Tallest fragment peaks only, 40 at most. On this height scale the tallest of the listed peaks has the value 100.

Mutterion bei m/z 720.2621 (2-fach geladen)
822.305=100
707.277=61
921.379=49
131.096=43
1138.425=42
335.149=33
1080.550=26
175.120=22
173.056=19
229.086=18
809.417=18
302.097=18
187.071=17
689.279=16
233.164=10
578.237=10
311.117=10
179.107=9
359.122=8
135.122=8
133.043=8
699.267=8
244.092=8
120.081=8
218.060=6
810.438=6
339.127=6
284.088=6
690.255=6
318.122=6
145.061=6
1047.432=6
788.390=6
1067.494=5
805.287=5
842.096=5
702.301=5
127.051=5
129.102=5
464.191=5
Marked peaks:
immonium C(cam) 133.04
a2 145.06
b2 173.06
y1 175.12
internal-GE 187.07
internal-GC[+57.0215] 218.06
internal-EN 244.09
b3-H2O 284.09
b3 302.10
y2-NH3 318.12
y2 335.15
b4 359.12
y3 464.19
y4 578.24
y5-H2O 689.28
y5-NH3 690.26
y5 707.28
y6-NH3 805.29
y6 822.31
y7 921.38
y9 1138.43
Sequence: DGEGC[+57.0215]VDENEC[+57.0215]R 99%
Molecular formula: C52H82N18O26S2 | Calculated mass: 1438.5089 Da | Precursor mass error: +0.5 ppm | Share of listed intensity explained: 68% | Backbone bonds with an ion: 10 of 11 | Source protein: Fibrillin-2 (FBN2, P35556) | Precursor neutral mass: 1438.510 Da | Order not shown by the fragments: D1-G2

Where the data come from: Origin (species): Homo sapiens. Experimental condition: strain: primary fibroblasts; material: cell pellet; genotype: wild type; time: 7 days of labeling; growth state: confluent quiescent. Fragmentation mode: HCD.